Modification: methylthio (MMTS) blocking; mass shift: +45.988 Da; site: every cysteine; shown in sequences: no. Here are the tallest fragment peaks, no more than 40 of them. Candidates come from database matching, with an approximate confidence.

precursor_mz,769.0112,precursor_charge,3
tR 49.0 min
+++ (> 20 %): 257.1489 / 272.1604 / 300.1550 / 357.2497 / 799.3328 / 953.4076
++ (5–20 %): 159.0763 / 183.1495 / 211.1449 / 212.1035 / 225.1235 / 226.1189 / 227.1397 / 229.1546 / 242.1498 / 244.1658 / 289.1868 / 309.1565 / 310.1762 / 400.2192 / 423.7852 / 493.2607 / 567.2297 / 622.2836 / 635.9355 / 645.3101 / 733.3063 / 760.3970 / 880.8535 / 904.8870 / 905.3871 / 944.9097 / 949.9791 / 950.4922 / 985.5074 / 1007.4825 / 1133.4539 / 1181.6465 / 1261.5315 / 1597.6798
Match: TGLQPPNPTDQCPHQFGMYK
Probability correct: 90%
Mods: only the fixed ones
Chemical formula: C100H149N27O30S3
Backbone bonds with an ion: 8 of 19
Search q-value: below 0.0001
Precursor neutral mass: 2304.012 Da
Matched peaks: 159.0763 b2, 244.1658 a3, 272.1604 b3, 309.1565 internal-PPN, 310.1762 y2, 400.2192 b4, 622.2836 internal-PPNPTD, 645.3101 y5, 799.3328 y13++, 904.8870 y15++, 905.3871 y15++ M+1, 953.4076 y16++, 1007.4825 y8

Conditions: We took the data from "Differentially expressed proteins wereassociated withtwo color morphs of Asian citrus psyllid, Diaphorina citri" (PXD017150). Taxon: Diaphorina citri. The study compares protein profiles of blue and non-blue (gray and yellow) color morphs of the Asian citrus psyllid, which differ in flight capacity and in how efficiently they transmit the Huanglongbing-associated bacterium. It also asks how infection with that bacterium changes the abundance of immunity-related proteins in each morph. Digested with trypsin. Spectra from Q Exactive.